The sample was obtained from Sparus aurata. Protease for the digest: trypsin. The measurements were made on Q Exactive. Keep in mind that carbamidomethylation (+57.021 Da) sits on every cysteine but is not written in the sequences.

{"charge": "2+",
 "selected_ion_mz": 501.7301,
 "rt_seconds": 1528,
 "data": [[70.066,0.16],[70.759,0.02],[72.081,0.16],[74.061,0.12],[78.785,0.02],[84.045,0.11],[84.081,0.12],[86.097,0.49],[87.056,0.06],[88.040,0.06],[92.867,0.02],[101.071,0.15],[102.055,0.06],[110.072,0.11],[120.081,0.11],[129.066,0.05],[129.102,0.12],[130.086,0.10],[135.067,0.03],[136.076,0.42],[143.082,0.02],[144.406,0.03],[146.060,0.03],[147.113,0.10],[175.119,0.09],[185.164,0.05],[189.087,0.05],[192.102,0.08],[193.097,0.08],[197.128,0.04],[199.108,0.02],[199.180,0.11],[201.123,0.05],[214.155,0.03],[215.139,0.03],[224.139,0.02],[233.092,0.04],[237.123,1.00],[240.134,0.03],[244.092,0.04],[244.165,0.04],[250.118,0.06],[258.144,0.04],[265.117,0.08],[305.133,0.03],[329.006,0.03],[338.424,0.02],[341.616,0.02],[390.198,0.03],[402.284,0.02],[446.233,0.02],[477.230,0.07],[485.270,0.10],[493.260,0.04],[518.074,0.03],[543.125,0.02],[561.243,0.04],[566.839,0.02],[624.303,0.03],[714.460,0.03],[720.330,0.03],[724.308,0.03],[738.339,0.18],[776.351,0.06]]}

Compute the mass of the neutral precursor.
Taking the proton mass 1.00728 off the m/z and then multiplying by 2 gives 1001.446 Da.

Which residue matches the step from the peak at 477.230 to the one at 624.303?
Gap: 147.073 | Match: phenylalanine (F) | Residue mass: 147.068

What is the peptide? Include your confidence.
TYGGFSNEK (99%)

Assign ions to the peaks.
a2+ = 237.123 | immonium Y = 136.076 | y7+ = 738.339 | a1+ = 74.061 | y1-H2O+ = 129.102 | immonium K-NH3 = 84.081 | immonium E-H2O = 84.045 | immonium F = 120.081 | y1-NH3+ = 130.086 | y1+ = 147.113 | b2+ = 265.117 | y4+ = 477.230 | immonium N = 87.056 | immonium E = 102.055 | y2-H2O+ = 258.144 | NE internal = 244.092 | y7-H2O+ = 720.330 | y3+ = 390.198 | y5+ = 624.303

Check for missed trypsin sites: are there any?
No missed cleavages.

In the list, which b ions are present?
b2.

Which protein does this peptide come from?
Heme binding protein 2 (HEBP2, A0A671XDL5), residues 132 to 140.